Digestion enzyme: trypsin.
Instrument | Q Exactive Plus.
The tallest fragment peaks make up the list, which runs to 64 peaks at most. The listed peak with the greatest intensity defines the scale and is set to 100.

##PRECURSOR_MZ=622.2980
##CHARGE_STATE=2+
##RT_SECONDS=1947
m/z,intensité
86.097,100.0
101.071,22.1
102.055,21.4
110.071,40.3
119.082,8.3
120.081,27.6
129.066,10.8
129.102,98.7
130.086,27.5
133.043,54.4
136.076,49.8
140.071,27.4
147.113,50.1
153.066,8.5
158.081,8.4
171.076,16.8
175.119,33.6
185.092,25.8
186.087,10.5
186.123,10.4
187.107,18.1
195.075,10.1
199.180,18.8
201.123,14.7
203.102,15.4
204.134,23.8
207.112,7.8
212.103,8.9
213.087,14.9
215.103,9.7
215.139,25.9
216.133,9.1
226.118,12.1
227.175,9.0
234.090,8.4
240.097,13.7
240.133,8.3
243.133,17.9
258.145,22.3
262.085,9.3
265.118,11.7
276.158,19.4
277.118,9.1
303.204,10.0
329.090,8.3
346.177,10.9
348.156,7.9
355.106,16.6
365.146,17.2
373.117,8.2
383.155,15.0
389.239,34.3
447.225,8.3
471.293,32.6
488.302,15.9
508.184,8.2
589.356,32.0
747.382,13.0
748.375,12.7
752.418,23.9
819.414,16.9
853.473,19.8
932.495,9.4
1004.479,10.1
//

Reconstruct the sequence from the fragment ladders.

The precursor, m/z 622.2980 with charge state 2+, has neutral mass 1242.581 Da.

From a start of water plus a proton (19.018), the y ions read from the C-terminal end:
y1 147.113: +128.095 = K
y2 276.158: +129.045 = E
y3 389.239: +113.081 = L/I
y4 488.302: +99.063 = V
y5 589.356: +101.054 = T
y6 752.418: +163.062 = Y
y7 853.473: +101.055 = T
The whole peptide (MH+) lies 390.12 above the last y ion, matching a stretch of undetermined residues

Result: <gap 390.12>TYTVLEK, incomplete where a mass is shown. Leu and Ile weigh the same, so both are written L.

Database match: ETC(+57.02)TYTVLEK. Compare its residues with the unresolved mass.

The gap of 390.12 is ETC(+57.02), calculated 390.121.
Peptide mass: 1242.580 Da (calculated).

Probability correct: 99%
Ions assigned:
  86.097 imm. L/I
  102.055 a1
  129.102 y1-18
  130.086 y1-17
  133.043 imm. C(cam)
  136.076 imm. Y
  147.113 y1
  203.102 a2
  213.087 b2-18
  258.145 y2-18
  276.158 y2
  373.117 b3-18
  389.239 y3
  488.302 y4
  589.356 y5
  752.418 y6
  853.473 y7